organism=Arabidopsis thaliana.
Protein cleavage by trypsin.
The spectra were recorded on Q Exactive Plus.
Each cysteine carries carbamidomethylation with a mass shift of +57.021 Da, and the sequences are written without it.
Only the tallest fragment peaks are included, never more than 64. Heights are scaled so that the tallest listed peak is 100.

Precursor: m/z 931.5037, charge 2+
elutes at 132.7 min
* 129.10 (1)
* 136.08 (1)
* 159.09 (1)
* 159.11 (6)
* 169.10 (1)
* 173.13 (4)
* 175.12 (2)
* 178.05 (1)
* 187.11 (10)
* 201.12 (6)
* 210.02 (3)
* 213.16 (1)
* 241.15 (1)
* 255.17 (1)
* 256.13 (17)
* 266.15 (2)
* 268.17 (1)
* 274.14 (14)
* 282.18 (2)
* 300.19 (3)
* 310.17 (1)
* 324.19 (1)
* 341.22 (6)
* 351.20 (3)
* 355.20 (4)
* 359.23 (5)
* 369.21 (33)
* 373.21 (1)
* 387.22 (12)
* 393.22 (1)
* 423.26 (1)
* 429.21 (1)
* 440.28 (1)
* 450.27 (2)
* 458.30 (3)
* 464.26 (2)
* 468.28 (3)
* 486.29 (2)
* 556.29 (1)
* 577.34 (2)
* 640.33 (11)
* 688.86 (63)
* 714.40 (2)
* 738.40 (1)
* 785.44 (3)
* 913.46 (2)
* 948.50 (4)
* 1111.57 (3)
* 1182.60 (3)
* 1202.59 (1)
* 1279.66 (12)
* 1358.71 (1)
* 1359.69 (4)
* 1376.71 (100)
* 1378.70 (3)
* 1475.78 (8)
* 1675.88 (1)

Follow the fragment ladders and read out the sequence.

Converting the precursor at m/z 931.5037 (2+) to neutral mass gives 1860.993 Da.

y fragments, read from the C-terminus, starting with one water and one proton (19.018):
y1 175.12: +156.10 = R
y3 393.22: +218.10 = maybe A + F; order not shown
y4 464.26: +71.04 = A
y5 577.34: +113.08 = L/I
y6 714.40: +137.06 = H
y7 785.44: +71.04 = A
y8 948.50: +163.06 = Y
y9 1111.57: +163.07 = Y
y10 1182.60: +71.03 = A
y11 1279.66: +97.06 = P
y12 1376.71: +97.05 = P
y13 1475.78: +99.07 = V
y15 1675.88: +200.10 = maybe L/I + S, or T + V; order not shown
What remains between the final y ion and the whole peptide (MH+)? 186.12 = maybe S + V; order not shown

b series, read from the N-terminus, starting from a proton (1.007):
b2 187.11: +186.10 = maybe S + V; order not shown
b3 274.14: +87.03 = S
b4 387.22: +113.08 = L/I
b5 486.29: +99.07 = V

From these steps alone: [186.10 Da]SLVPPAYYAHLA[218.10 Da]R. L is written for L/I.

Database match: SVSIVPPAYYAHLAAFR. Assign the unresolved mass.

- SV: calculated 186.100, observed 186.10
- AF: calculated 218.106, observed 218.10
Calculated mass 1860.989 Da; observed 1860.993 Da.

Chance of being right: 0.99
Peak labels:
m/z 136.08: immonium Y
m/z 159.11: a2
m/z 169.10: b2-H2O
m/z 173.13: int. SI-CO
m/z 175.12: y1
m/z 187.11: b2
m/z 201.12: int. SI
m/z 213.16: int. IV
m/z 256.13: b3-H2O
m/z 266.15: int. PPA
m/z 274.14: b3
m/z 282.18: int. VSI-H2O
m/z 300.19: int. VSI
m/z 359.23: a4
m/z 369.21: b4-H2O
m/z 387.22: b4
m/z 393.22: y3
m/z 429.21: int. PPAY
m/z 458.30: a5
m/z 464.26: y4
m/z 468.28: b5-H2O
m/z 486.29: b5
m/z 556.29: y9²⁺
m/z 577.34: y5
m/z 640.33: y11²⁺
m/z 688.86: y12²⁺
m/z 714.40: y6
m/z 738.40: y13²⁺
m/z 785.44: y7
m/z 948.50: y8
m/z 1111.57: y9
m/z 1182.60: y10
m/z 1279.66: y11
m/z 1359.69: y12-NH3
m/z 1376.71: y12
m/z 1475.78: y13
m/z 1675.88: y15